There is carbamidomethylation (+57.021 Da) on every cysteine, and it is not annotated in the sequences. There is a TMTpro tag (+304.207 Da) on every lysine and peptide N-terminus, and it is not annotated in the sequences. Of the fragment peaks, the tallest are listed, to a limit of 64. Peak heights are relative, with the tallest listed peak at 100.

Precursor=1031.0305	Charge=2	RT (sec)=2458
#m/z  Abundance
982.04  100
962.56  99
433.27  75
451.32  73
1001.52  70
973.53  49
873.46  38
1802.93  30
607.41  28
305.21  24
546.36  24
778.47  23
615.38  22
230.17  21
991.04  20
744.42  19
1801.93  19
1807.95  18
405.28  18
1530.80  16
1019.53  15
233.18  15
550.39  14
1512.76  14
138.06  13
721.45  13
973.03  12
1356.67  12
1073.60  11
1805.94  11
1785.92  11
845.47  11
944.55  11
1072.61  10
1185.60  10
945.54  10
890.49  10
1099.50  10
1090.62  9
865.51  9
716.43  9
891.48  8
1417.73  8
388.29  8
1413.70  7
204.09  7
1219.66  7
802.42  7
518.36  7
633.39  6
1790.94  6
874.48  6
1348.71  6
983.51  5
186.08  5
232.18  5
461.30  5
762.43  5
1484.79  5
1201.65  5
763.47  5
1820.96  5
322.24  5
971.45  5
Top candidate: QLS(ph)EEQPSGNGVK, probability 0.99
Modified residues: phosphorylation on S3; Calculated monoisotopic mass: 2060.0436 Da; Error: +1.4 ppm; Share of listed intensity explained: 69%; Cleavages seen: 12 of 12; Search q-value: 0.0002; Precursor neutral mass: 2060.046 Da; Stretches of unproven order: none
Fragment assignments:
451.32	y1
550.39	y2
607.41	y3
721.45	y4
778.47	y5
865.51	y6
962.56	y7
1090.62	y8
1219.66	y9
1348.71	y10
433.27	b1
546.36	b2
971.45	b5
1099.50	b6
944.55	y7-H2O
945.54	y7-NH3
1072.61	y8-H2O
1073.60	y8-NH3
1201.65	y9-H2O
1417.73	y11-H3PO4
1530.80	y12-H3PO4
615.38	b3-H3PO4
744.42	b4-H3PO4
873.46	b5-H3PO4
1001.52	b6-H3PO4
1185.60	b8-H3PO4
1356.67	b10-H3PO4
1413.70	b11-H3PO4
1512.76	b12-H3PO4
405.28	a1
518.36	a2
982.04	precursor-H3PO4²⁺
305.21	intact tag

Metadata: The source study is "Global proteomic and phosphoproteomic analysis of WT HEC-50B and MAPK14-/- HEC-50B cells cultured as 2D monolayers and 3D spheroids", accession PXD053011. Taxon: Homo sapiens. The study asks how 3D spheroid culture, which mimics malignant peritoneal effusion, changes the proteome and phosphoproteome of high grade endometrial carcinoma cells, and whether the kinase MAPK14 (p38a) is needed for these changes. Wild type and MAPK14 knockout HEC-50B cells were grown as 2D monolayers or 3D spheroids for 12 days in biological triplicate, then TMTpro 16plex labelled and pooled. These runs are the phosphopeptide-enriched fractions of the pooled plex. Sample details: strain: HEC-50B; material: cells; time: 12 days culture; extract: phosphopeptides (Fe-NTA enrichment); mixed conditions: wild type and MAPK14 knockout, 2D monolayer and 3D spheroid; fraction: 3. Protein cleavage by trypsin. Acquisition: HCD on Orbitrap Exploris 480.